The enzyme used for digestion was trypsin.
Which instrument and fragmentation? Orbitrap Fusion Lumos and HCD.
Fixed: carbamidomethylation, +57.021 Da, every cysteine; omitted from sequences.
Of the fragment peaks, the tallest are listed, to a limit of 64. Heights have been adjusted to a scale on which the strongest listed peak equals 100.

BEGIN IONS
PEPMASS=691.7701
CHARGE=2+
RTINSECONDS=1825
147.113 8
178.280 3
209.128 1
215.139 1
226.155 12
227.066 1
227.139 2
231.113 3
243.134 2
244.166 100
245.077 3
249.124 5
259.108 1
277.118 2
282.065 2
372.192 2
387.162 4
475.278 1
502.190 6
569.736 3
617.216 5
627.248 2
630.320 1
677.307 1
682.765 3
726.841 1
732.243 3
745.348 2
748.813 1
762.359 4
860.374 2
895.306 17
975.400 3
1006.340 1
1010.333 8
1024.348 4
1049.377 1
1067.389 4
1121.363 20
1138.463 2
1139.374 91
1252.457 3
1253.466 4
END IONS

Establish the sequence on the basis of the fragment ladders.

Precursor record: m/z 691.7701 | charge 2+ | neutral mass 1381.526 Da.

y ladder (C-terminus first), start = water + proton (19.018):
y1 147.113: +128.095 = K
y2 244.166: +97.053 = P
y? 630.320: +386.154 = residues not identified by this step
y? 745.348: +115.028 = D
y? 860.374: +115.026 = D
y? 975.400: +115.026 = D
y? 1138.463: +163.063 = Y
What is left from the last y ion to MH+: 244.07 = a gap that fits D + E, or M(+15.99) + P (order open)

b ions in order from the N-terminus, measured from a proton (1.007):
b2 245.077: +244.070 = a gap that fits D + E, or M(+15.99) + P (order open)
b? 1024.348: +779.271 = residues not identified by this step
b? 1139.374: +115.026 = D
How far from the last b ion to MH+ minus water? 225.15 = a gap that fits K + P (order open)

Across the two ladders, b 1024.348 to the complement of y 630.320: 271.13 = a gap that fits D + R (order open)

Combined: <gap 244.070>YDDD<gap 271.13>DPK. These steps give only the mass of each gap.

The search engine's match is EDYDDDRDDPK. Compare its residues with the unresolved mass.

244.070: ED, 244.070 by calculation
271.13: RD, 271.128 by calculation
The whole peptide comes to 1381.527 Da, against 1381.526 measured.

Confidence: confident, 99%
Annotated peaks: 147.113 [y1]; 226.155 [y2-H2O]; 227.066 [b2-H2O]; 227.139 [y2-NH3]; 244.166 [y2]; 245.077 [b2]; 387.162 [DDR internal]; 502.190 [DDDR internal]; 569.736 [y9++]; 627.248 [y10++]; 630.320 [y5]; 682.765 [prec-H2O++]; 745.348 [y6]; 860.374 [y7]; 975.400 [y8]; 1006.340 [b8-H2O]; 1024.348 [b8]; 1121.363 [b9-H2O]; 1138.463 [y9]; 1139.374 [b9]